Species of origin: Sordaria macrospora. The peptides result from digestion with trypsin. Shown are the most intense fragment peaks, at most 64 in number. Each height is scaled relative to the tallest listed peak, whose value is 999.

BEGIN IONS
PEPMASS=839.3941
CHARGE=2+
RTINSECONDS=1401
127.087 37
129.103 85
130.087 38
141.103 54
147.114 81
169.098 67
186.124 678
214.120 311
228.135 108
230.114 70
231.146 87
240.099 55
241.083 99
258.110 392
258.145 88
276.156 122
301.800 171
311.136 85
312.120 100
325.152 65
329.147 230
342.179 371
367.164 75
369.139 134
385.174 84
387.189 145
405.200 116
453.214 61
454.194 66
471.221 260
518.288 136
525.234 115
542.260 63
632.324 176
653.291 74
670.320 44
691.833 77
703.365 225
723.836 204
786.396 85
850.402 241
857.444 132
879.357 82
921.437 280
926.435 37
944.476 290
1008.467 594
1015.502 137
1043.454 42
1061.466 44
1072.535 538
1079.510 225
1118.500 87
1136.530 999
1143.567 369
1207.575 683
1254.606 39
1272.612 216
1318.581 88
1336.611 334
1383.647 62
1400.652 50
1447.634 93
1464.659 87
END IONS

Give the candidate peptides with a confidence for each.
NVQEAGASAM[Oxidation]ANLEEK (secure)

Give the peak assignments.
147.114 = y1, 276.156 = y2, 405.200 = y3, 518.288 = y4, 632.324 = y5, 703.365 = y6, 850.402 = y7, 921.437 = y8, 1008.467 = y9, 1079.510 = y10, 1136.530 = y11, 1207.575 = y12, 1336.611 = y13, 1464.659 = y14, 214.120 = b2, 342.179 = b3, 471.221 = b4, 542.260 = b5, 670.320 = b7, 129.103 = y1-18, 130.087 = y1-17, 258.145 = y2-18, 387.189 = y3-18, 857.444 = y8-64, 944.476 = y9-64, 1072.535 = y11-64, 1143.567 = y12-64, 1272.612 = y13-64, 1447.634 = y14-17, 723.836 = y14-18^2+, 325.152 = b3-17, 453.214 = b4-18, 454.194 = b4-17, 525.234 = b5-17, 653.291 = b7-17, 186.124 = a2, 228.135 = internal VQ, 230.114 = internal ASA, 240.099 = internal QE-18, 258.110 = internal QE, 311.136 = internal QEA-18, 329.147 = internal QEA

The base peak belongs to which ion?
m/z 1136.530 represents y11, namely the last 11 residues (GASAMANLEEK), charge 1+.

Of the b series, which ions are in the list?
b2, b3, b4, b5 and b7.

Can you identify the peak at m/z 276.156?
Identity of m/z 276.156: y2 - the last 2 residues (EK), charge 1+.